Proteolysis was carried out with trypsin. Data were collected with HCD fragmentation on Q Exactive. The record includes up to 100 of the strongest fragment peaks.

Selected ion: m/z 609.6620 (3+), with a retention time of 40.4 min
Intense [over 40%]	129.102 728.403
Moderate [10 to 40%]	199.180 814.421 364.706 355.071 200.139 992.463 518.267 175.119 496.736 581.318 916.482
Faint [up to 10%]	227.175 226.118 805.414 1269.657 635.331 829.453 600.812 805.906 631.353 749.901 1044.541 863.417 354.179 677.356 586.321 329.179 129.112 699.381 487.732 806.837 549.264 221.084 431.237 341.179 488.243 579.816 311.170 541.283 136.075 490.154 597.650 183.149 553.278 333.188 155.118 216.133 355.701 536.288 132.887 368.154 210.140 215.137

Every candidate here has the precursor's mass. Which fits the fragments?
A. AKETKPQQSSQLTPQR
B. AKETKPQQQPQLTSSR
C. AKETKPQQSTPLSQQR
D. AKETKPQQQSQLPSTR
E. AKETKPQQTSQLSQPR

C, that is, AKETKPQQSTPLSQQR. Matching b and y ions: 11 for A, 10 for B, 16 for C, 10 for D and 12 for E.

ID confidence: 99%
Ions assigned: 728.403 = y6 | 814.421 = y14++ | 364.706 = y6++ | 200.139 = b2 | 518.267 = y4 | 175.119 = y1 | 916.482 = y8 | 226.118 = int PQ | 805.414 = y14-H2O++ | 1269.657 = y11 | 635.331 = y11++ | 829.453 = y7 | 805.906 = y14-NH3++ | 631.353 = y5 | 749.901 = y13++ | 1044.541 = y9 | 354.179 = int PQQ | 329.179 = b3 | 129.112 = immonium R | 699.381 = y12++ | 431.237 = y3 | 311.170 = b3-H2O | 541.283 = b10-H2O++ | 355.701 = y6-H2O++